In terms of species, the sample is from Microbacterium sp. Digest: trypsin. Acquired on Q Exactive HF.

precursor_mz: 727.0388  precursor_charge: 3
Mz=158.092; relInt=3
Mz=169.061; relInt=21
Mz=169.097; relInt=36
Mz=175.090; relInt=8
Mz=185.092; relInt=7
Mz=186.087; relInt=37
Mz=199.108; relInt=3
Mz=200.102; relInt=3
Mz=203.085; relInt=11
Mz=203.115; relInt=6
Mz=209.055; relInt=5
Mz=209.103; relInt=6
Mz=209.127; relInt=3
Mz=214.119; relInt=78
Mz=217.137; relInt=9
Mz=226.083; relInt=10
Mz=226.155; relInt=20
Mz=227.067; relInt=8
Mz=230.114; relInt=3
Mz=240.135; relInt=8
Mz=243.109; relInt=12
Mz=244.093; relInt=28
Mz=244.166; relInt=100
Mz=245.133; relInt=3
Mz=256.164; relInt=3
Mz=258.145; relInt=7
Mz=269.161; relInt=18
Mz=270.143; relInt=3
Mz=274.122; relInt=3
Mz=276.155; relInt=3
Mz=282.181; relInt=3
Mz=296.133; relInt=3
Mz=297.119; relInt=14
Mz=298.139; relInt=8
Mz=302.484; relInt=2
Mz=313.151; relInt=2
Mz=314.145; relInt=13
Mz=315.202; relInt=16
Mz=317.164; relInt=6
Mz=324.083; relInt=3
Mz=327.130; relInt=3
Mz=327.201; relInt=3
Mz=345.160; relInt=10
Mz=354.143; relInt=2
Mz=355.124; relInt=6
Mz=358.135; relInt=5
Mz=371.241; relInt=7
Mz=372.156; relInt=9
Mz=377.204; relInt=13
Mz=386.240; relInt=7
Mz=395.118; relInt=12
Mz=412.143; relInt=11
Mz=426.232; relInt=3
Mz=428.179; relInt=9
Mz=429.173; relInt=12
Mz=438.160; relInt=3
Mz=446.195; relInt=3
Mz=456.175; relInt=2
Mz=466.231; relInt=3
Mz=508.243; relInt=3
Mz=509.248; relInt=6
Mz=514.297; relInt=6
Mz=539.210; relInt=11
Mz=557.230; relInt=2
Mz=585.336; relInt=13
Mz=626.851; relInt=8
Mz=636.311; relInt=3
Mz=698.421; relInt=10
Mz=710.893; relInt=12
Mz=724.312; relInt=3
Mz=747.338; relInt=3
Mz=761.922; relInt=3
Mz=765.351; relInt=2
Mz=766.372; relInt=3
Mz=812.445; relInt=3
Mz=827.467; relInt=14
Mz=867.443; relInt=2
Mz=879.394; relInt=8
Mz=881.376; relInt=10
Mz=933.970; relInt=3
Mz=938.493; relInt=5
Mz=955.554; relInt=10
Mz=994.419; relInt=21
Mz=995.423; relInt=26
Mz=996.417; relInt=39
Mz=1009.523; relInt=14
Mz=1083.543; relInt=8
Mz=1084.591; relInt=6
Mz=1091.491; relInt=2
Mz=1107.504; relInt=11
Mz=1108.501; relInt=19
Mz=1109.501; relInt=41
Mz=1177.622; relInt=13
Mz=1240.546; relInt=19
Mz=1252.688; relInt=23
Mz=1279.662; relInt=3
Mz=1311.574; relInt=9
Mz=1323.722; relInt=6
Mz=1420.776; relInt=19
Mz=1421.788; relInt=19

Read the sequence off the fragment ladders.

The precursor at m/z 727.0388, charge 3+, has a neutral mass of 2178.095 Da.

y ions in order from the C-terminus, measured from water plus a proton (19.018):
y2 244.166: +225.148 = a mass that would fit K + P
y3 315.202: +71.036 = A
y4 386.240: +71.038 = A
y5 514.297: +128.057 = Q
y6 585.336: +71.039 = A
y7 698.421: +113.085 = L/I
y8 827.467: +129.046 = E
y9 955.554: +128.087 = K
y10 1084.591: +129.037 = E
y12 1252.688: +168.097 = a mass that would fit A + P
y13 1323.722: +71.034 = A
y14 1420.776: +97.054 = P
Interval from the last y ion to the full peptide (MH+): 758.33 = an unresolved gap

The b ladder begins at 1.007 (a proton) and is read from the N-terminus:
b2 186.087: +185.080 = a mass that would fit A + N, or G + Q
b3 314.145: +128.058 = Q
b4 429.173: +115.028 = D
b5 557.230: +128.057 = Q

Given the precursor mass, the b ion at 557.230 and the y ion at 1420.776 break bonds that are 202.10 apart: perhaps T + T

Result: <185.080>QDQ<202.10>PA<168.097>EKELAQAA<225.148>, incomplete where a mass is shown. L stands for leucine or isoleucine, which have the same mass.

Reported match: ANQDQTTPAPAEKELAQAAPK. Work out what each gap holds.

AN weighs 185.080, for the gap of 185.080.
TT weighs 202.095, for the gap of 202.10.
PA weighs 168.090, for the gap of 168.097.
PK weighs 225.148, for the gap of 225.148.
Total: 2178.092 Da calculated, 2178.095 Da from the precursor.

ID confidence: very strong
Labelled peaks: 158.092 a2, 169.061 b2-17, 186.087 b2, 226.155 y2-18, 240.135 APA internal, 244.166 y2, 270.143 TPA internal, 296.133 b3-18, 297.119 b3-17, 298.139 PAE internal, 314.145 b3, 315.202 y3, 358.135 NQD internal, 386.240 y4, 412.143 b4-17, 426.232 PAEK internal, 429.173 b4, 466.231 PAPAE internal, 514.297 y5, 557.230 b5, 585.336 y6, 626.851 y12^2+, 698.421 y7, 710.893 y14^2+, 827.467 y8, 955.554 y9, 1084.591 y10, 1252.688 y12, 1323.722 y13, 1420.776 y14, 1421.788 y14 isotope
Further peaks fit a co-eluting peptide: AAAMLDDQQMTEK (2+), giving 214.119 b3, 276.155 y2, 345.160 b4, 377.204 y3, 508.243 y4, 994.419 y8, 1107.504 y9